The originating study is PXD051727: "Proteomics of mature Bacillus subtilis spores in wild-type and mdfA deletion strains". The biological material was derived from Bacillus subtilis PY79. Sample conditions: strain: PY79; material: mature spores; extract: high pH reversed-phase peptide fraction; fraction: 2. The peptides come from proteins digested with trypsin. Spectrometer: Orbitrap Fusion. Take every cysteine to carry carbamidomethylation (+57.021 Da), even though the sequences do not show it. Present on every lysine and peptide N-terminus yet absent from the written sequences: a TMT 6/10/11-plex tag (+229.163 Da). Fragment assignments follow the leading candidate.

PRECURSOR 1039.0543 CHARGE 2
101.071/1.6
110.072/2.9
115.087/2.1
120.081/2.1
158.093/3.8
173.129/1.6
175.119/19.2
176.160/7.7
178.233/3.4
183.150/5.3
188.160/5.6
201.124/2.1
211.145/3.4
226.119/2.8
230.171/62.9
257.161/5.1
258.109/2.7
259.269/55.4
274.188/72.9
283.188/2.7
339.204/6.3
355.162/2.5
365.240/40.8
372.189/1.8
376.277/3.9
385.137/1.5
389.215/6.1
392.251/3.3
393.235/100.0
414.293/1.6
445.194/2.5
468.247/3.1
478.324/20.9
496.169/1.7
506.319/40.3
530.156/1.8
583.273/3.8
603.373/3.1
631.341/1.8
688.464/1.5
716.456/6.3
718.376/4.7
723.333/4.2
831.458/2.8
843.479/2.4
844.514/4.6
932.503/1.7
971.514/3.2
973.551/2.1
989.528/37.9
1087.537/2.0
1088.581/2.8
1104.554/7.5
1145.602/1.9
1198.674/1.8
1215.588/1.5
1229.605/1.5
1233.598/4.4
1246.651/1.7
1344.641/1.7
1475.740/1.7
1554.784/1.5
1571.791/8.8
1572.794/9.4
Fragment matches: b1 = 393.235; y2 = 274.188; tag ion = 230.171; a1 = 365.240; b2 = 506.319; y9 = 989.528; a2 = 478.324; y1 = 175.119; y14 M+1 = 1572.794; y14 = 1571.791; y10 = 1104.554; b4 = 716.456; int. PLQ = 339.204; y3 = 389.215; int. IP-CO = 183.150; y2-NH3 = 257.161; y6 = 718.376; b5 = 844.514; y11 = 1233.598; int. PLQED = 583.273; y1-NH3 = 158.093; int. IP = 211.145; y9-H2O = 971.514; b3 = 603.373; int. PLQE = 468.247; b7 = 1088.581; y7 = 831.458; int. QE = 258.109; int. SLED = 445.194; int. IS = 201.124; b6 = 973.551; y10-NH3 = 1087.537; b8 = 1145.602; y3-NH3 = 372.189; y5 = 631.341; y12-NH3 = 1344.641; b9 = 1246.651; y8 = 932.503; Imm-Q = 101.071; int. IS-CO = 173.129; a4 = 688.464; y11-H2O = 1215.588
Leading candidate: YIPLQEDGTISLEDVR
Match confidence: very strong
Modified residues: only the fixed ones
Formula: C89[13C]4H150N21[15N]O31
Precursor error: -0.1 ppm
Explained intensity: 82%
Cleavages seen: 14 of 15
Protein's organism: Bacillus subtilis
Measured neutral mass: 2076.094 Da
Order not fixed by the main ion series: L12-E13